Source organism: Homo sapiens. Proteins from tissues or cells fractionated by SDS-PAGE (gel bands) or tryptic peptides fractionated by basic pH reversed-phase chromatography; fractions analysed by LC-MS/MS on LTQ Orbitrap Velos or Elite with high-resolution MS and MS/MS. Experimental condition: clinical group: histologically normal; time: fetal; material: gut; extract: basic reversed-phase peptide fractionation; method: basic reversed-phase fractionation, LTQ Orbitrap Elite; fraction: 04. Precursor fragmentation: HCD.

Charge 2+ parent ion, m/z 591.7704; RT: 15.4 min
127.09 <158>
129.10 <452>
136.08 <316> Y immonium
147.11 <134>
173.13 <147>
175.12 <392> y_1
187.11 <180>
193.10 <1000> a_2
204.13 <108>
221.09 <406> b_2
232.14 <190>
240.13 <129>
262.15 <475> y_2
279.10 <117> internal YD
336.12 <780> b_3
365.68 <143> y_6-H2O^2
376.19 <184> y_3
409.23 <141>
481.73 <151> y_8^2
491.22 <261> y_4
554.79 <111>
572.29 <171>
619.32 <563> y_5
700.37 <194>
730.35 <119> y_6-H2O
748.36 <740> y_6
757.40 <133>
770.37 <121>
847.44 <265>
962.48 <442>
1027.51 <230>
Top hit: GYDVEKN[+0.9840]NSR
Confidence: weak, 55%
Other contenders: GYDVEKNN[+0.9840]SR [weak, 40%]
Positional isomers that this scan does not fully resolve.
Observed mass: 1181.526 Da